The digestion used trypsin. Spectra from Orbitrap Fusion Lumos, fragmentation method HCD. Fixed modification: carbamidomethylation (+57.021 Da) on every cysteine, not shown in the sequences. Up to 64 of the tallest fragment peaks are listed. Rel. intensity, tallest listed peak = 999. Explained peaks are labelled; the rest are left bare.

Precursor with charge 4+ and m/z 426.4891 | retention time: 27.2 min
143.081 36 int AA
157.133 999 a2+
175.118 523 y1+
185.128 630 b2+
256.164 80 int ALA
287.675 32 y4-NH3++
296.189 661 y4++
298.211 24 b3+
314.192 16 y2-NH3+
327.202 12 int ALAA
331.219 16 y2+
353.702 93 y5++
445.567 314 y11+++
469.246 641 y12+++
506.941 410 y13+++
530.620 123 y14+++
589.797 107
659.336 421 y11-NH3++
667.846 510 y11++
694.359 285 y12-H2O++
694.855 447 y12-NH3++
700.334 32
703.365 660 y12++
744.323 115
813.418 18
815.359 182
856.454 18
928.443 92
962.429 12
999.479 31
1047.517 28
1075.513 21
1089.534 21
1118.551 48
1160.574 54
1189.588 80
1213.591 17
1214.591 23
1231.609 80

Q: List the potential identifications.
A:
1. IALAAGQSREDFLRR (prob. 99%)